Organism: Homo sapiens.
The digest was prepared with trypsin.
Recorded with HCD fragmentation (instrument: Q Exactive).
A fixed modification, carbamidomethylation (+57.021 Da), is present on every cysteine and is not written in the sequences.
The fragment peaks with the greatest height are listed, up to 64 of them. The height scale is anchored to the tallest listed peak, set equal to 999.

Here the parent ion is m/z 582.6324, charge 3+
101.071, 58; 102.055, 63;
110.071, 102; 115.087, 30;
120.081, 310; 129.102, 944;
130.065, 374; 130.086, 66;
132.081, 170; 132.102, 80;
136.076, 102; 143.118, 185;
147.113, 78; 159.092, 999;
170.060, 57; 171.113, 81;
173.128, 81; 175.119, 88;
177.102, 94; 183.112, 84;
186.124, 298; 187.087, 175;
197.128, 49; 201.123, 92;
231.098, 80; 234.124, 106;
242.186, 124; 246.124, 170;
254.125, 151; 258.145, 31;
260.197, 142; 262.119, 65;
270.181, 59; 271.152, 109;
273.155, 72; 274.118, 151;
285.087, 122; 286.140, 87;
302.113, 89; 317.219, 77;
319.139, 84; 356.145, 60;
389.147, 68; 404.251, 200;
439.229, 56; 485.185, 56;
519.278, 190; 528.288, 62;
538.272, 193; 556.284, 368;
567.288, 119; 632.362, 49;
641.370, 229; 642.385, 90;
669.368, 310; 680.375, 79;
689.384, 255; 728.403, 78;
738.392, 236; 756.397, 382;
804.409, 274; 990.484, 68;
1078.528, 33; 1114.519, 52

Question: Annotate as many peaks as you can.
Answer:
132.102	y1
260.197	y2
317.219	y3
404.251	y4
519.278	y5
632.362	y6
689.384	y7
804.409	y8
990.484	y9
271.152	b2
556.284	b5
669.368	b6
756.397	b7
1114.519	b10
242.186	y2-H2O
254.125	b2-NH3
538.272	b5-H2O
738.392	b7-H2O
528.288	a5
641.370	a6
728.403	a7
143.118	GL-CO internal
171.113	GL internal
173.128	SI-CO internal
183.112	SI-H2O internal
186.124	GK internal
201.123	SI internal
246.124	SW-CO internal
273.155	SGK internal
274.118	SW internal
286.140	PTS internal
302.113	WD internal
389.147	SWD internal
159.092	imm(W)

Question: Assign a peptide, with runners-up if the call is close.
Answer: NRPTSISWDGLDSGKL
Confidence in the match: firm, 99%

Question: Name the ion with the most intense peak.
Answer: Peak at m/z 159.092, assigned imm(W): the immonium ion of tryptophan.